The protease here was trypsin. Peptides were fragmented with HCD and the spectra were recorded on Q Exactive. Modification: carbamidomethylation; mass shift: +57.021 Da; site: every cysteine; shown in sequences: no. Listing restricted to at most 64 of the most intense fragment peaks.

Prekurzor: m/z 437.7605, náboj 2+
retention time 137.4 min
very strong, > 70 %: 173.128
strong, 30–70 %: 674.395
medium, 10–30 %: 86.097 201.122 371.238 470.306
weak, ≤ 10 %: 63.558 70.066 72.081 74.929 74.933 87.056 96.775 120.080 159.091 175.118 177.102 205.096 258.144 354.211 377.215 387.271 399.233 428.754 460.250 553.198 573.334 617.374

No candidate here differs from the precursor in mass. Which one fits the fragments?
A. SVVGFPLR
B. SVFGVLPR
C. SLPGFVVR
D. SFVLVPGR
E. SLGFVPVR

SLGFVPVR, option E. Matches (b and y ions) = 1 for A, 1 for B, 3 for C, 1 for D and 7 for E.

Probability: 0.99
Assigned peaks:
175.118	y1
371.238	y3
470.306	y4
617.374	y5
674.395	y6
201.122	b2
258.144	b3
354.211	y3-NH3
173.128	a2
428.754	precursor-H2O++
177.102	internal GF-CO
205.096	internal GF
70.066	Imm-P
72.081	Imm-V
86.097	Imm-L/I
120.080	Imm-F